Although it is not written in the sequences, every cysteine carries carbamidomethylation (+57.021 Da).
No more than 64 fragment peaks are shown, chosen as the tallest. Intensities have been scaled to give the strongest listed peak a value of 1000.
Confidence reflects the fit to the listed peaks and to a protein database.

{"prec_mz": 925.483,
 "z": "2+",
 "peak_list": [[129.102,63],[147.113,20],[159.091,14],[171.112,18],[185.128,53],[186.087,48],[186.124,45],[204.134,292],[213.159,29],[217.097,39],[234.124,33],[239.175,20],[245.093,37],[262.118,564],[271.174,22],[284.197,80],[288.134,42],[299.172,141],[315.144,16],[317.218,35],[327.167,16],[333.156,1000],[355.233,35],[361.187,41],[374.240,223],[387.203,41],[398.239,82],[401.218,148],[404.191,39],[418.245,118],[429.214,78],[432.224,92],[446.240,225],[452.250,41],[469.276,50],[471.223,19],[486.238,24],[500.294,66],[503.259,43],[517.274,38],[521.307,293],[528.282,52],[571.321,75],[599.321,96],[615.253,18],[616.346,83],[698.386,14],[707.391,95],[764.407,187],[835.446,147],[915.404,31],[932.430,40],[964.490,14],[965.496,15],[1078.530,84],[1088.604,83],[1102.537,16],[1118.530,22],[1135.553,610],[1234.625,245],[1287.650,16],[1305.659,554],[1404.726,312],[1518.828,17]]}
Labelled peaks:
mz,ion
147.113,y1 +K
204.134,y2 +G
317.218,y3 +I
374.240,y4 +G
521.307,y5 +F
707.391,y6 +W
764.407,y7 +G
835.446,y8 +A
964.490,y9 +E
1078.530,y10 +N
1135.553,y11 +G
1234.625,y12 +V
1305.659,y13 +A
1404.726,y14 +V
262.118,b2 +FN
333.156,b3 +A
446.240,b4 +L
616.346,b6 +VA
129.102,y1-H2O
186.124,y2-H2O
1118.530,y11-NH3
1287.650,y13-H2O
245.093,b2-NH3
315.144,b3-H2O
429.214,b4-NH3
528.282,b5-NH3
599.321,b6-NH3
698.386,b7-NH3
234.124,a2
418.245,a4
171.112,VA internal
185.128,AL internal
186.087,NA internal
213.159,LV internal
284.197,ALV internal
299.172,NAL internal
355.233,ALVA internal
398.239,NALV internal
159.091,W immonium
965.496,y9+i
First choice: FNALVAVGNEAGWFGIGK
Assignment confidence: 99%
PTMs: none
Elemental formula: C87H128N22O23
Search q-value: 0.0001
Protein match: Small ribosomal subunit protein uS5 (rps5p, A0A060HQ02)
Protein positions: 77-94
Protein's organism: Nitrososphaera viennensis
Measured neutral mass: 1848.951 Da

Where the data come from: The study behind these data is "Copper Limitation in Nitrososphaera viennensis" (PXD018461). Organism(s): Nitrososphaera viennensis EN76. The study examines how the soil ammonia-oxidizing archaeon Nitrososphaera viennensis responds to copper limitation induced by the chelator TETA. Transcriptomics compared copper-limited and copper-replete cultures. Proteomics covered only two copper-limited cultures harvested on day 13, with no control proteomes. The sample: strain: EN76; material: cells; treatment: copper limitation (TETA chelator); time: 13 days; extract: TRIzol protein extract. Peptides were produced with trypsin as the protease. Note that the instrument was Q Exactive Plus. Where isotope peaks gave a fragment's charge, it was converted to its singly charged m/z.